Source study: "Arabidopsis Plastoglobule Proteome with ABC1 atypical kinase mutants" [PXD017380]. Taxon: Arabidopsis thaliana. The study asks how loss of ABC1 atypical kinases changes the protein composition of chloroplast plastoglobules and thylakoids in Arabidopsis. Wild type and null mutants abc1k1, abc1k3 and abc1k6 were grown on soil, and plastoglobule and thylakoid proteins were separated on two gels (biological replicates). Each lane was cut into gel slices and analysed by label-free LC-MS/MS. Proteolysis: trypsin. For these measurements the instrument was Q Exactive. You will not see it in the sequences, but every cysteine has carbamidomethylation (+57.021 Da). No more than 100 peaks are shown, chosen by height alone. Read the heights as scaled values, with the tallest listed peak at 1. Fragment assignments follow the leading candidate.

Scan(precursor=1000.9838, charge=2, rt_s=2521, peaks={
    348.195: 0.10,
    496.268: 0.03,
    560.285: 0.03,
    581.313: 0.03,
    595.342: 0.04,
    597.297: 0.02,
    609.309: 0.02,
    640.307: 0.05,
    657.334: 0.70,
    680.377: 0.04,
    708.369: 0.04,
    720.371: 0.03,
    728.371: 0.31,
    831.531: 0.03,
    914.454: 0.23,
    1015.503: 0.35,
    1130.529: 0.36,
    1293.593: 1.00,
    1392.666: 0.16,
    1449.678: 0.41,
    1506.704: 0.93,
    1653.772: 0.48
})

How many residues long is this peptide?
Number of residues: 19.

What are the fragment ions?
{"1293.593": "y12", "1506.704": "y15", "657.334": "y7", "1653.772": "y16", "1449.678": "y14", "1130.529": "y11", "1015.503": "y10", "728.371": "y8", "914.454": "y9", "1392.666": "y13", "348.195": "b3", "640.307": "y7-NH3", "708.369": "b7", "680.377": "a7", "560.285": "y6", "581.313": "a6", "609.309": "b6"}

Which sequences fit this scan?
1) ALYFGGVYDTWAPGGGDVR | 99%

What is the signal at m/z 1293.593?
The ion at m/z 1293.593 is y12, corresponding to the last 12 residues (YDTWAPGGGDVR), charge 1+.

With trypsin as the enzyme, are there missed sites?
No missed sites.